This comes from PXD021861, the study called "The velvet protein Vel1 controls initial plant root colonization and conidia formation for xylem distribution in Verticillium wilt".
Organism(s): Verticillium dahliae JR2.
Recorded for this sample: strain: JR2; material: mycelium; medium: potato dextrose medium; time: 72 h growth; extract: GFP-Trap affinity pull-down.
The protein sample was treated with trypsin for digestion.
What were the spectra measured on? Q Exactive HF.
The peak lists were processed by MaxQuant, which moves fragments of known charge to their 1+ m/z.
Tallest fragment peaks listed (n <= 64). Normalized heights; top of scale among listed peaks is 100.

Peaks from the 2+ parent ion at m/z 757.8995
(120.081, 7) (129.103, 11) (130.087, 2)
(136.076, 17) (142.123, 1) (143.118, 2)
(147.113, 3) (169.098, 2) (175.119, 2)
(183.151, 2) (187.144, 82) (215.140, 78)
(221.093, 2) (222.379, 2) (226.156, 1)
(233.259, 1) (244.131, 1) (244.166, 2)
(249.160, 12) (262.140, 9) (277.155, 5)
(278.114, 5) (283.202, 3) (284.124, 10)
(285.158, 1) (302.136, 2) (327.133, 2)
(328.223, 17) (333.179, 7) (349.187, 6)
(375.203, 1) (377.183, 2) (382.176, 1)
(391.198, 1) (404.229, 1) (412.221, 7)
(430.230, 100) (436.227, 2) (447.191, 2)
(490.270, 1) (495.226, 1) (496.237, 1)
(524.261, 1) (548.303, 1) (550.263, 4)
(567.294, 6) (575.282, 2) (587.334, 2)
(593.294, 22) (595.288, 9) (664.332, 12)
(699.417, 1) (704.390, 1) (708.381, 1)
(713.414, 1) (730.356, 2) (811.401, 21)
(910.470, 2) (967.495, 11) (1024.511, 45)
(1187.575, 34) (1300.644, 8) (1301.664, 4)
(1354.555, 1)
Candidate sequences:
- TLLYGGVFAYPADK (very high)
Modified residues: none
Elemental formula: C73H107N15O20
Calculated mass: 1513.7817 Da
Error: +1.8 ppm
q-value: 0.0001
Measured neutral mass: 1513.784 Da
Fragment ions: Imm-F (120.081), y1-H2O (129.103), y1-NH3 (130.087), Imm-Y (136.076), y1 (147.113), int. PA (169.098), a2 (187.144), b2 (215.140), int. YG (221.093), y2-H2O (244.131), int. LY-CO (249.160), y2 (262.140), int. LY (277.155), int. YGG (278.114), int. PAD (284.124), b3 (328.223), y3 (333.179), int. GVFA (375.203), int. YGGV (377.183), int. FAY (382.176), int. LYGG (391.198), y4-H2O (412.221), y4 (430.230), int. YPAD (447.191), y5-H2O (575.282), y5 (593.294), y6 (664.332), y7 (811.401), y8 (910.470), y9 (967.495), y10 (1024.511), y11 (1187.575)